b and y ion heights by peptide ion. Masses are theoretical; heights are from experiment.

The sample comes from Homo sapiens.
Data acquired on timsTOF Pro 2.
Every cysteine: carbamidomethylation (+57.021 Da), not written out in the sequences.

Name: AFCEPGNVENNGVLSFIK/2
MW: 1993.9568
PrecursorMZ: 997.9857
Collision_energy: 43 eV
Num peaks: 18
407.265 69 y3
494.297 85 y4
508.186 39 b4
605.239 25 b5
607.381 71 y5
662.260 40 b6
763.471 63 y7
776.303 80 b7
875.372 56 b8
877.514 60 y8
991.557 68 y9
1120.600 70 y10
1219.668 57 y11
1232.500 55 b11
1333.711 52 y12
1388.590 16 b13
1390.733 68 y13
1487.785 100 y14

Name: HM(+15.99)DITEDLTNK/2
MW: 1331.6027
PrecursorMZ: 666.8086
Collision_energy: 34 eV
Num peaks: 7
261.156 100 y2
400.129 52 b3
820.405 86 y7
858.330 96 b7
933.489 85 y8
1048.516 75 y9
1072.462 79 b9

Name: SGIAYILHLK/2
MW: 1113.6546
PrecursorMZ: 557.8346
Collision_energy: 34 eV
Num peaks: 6
397.256 38 y3
510.340 54 y4
623.424 60 y5
786.487 59 y6
857.524 100 y7
970.608 28 y8

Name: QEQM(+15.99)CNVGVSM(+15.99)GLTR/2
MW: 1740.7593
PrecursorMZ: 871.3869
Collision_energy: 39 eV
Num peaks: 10
446.272 100 y4
533.202 73 b4
593.308 94 y5
680.340 91 y6
779.408 50 y7
836.429 43 y8
906.344 50 b7
935.498 66 y9
1049.541 96 y10
1209.571 61 y11

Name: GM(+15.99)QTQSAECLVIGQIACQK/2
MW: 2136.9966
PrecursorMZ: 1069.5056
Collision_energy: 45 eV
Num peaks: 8
506.239 56 y4
562.229 18 b5
804.403 41 y7
849.341 30 b8
917.487 47 y8
1016.556 18 y9
1221.524 100 b11
1418.713 55 y12

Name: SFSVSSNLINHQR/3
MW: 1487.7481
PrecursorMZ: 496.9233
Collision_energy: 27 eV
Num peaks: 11
235.108 69 b2
491.265 74 y8²⁺
534.781 81 y9²⁺
554.279 100 y4
584.315 64 y10²⁺
627.831 66 y11²⁺
667.363 69 y5
780.448 41 y6
894.490 54 y7
981.522 27 y8
1068.554 23 y9

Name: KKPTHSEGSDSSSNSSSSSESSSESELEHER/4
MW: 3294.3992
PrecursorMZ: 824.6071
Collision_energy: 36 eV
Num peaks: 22
404.719 88 b7²⁺
570.263 56 y4
601.768 82 y10²⁺
621.291 4 b12²⁺
664.807 68 b13²⁺
683.347 25 y5
709.805 100 y12²⁺
721.829 56 b14²⁺
753.321 79 y13²⁺
765.345 60 b15²⁺
796.837 15 y14²⁺
808.861 44 b16²⁺
812.390 6 y6
840.353 64 y15²⁺
852.377 74 b17²⁺
899.422 34 y7
927.385 59 y17²⁺
984.407 66 y18²⁺
1027.923 51 y19²⁺
1047.446 71 b21²⁺
1067.512 30 b10
1115.496 51 y9

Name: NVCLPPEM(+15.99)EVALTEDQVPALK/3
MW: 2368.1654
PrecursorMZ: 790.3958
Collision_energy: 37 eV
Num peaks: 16
374.149 23 b3
428.287 58 y4
487.233 100 b4
527.355 89 y5
584.286 41 b5
655.414 59 y6
681.339 13 b6
770.441 49 y7
899.483 35 y8
941.977 72 y17²⁺
998.519 63 y18²⁺
1000.531 82 y9
1086.459 40 b9
1113.615 31 y10
1184.652 38 y11
1369.649 25 b12